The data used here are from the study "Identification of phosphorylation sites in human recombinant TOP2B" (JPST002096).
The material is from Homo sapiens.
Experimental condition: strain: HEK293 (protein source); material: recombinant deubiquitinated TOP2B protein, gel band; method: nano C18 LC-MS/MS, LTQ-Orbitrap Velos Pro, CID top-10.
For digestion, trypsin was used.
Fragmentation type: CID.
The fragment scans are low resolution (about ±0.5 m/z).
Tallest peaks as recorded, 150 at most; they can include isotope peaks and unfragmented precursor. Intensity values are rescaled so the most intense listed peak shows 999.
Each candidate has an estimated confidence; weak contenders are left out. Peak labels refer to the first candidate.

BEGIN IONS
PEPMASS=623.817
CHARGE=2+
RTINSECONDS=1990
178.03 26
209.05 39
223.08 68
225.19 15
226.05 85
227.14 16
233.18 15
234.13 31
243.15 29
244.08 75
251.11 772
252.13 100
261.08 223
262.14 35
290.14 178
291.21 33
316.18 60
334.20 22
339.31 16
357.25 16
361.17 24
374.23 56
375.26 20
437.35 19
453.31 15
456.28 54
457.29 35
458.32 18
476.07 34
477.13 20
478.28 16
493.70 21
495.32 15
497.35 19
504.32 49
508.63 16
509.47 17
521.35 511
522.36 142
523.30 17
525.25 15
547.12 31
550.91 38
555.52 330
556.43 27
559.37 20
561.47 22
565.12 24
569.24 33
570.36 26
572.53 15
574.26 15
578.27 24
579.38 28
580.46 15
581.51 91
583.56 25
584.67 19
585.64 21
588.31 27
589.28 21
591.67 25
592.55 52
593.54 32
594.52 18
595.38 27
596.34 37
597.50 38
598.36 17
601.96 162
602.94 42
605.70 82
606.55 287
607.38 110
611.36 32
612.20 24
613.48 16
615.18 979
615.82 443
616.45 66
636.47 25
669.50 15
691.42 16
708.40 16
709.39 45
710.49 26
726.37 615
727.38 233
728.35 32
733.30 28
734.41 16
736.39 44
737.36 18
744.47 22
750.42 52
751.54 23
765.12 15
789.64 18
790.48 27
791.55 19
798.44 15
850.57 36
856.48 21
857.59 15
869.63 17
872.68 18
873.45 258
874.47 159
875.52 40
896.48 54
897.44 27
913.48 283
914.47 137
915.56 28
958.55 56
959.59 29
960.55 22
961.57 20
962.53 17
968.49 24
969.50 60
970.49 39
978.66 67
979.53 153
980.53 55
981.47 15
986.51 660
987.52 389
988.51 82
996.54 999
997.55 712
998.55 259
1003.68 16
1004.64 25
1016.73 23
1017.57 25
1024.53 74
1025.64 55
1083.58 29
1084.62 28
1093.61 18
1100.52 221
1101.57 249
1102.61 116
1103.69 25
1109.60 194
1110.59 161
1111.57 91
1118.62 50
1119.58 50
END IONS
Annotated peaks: 996.54 (y8), 615.18 (precursor-H2O^2), 251.11 (b2), 997.55 (y8 13C), 986.51 (b8), 726.37 (b6), 521.35 (y4), 987.52 (b8 13C), 555.52 (y9^2), 913.48 (y7), 873.45 (b7), 727.38 (b6 13C), 261.08 (y2), 1100.52 (b9), 1109.60 (y9), 1110.59 (y9 13C), 874.47 (b7 13C), 979.53 (y8-NH3), 522.36 (y4 13C), 914.47 (y7 13C), 969.50 (b8-NH3), 316.18 (b3-H2O), 374.23 (y3), 958.55 (a8), 980.53 (y8-NH3 13C), 896.48 (y7-NH3), 750.42 (y6), 504.32 (y4-NH3), 709.39 (b6-NH3), 970.49 (b8-NH3 13C), 611.36 (b5), 1083.58 (b9-NH3), 243.15 (y2-H2O), 897.44 (y7-NH3 13C), 710.49 (b6-NH3 13C), 636.47 (y5), 968.49 (b8-H2O), 751.54 (y6 13C), 334.20 (b3), 856.48 (b7-NH3), 375.26 (y3 13C)
Best match: HLT[Dehydrated]YNDFINK
Probability: 90%
Other possibilities: none close
Modifications: dehydration on T3; Formula: C58H83N15O16; Monoisotopic mass: 1245.6142 Da; Backbone bonds with an ion: 9 of 9; From protein: DNA topoisomerase 2-beta (TOP2B, Q02880); Precursor neutral mass: 1245.619 Da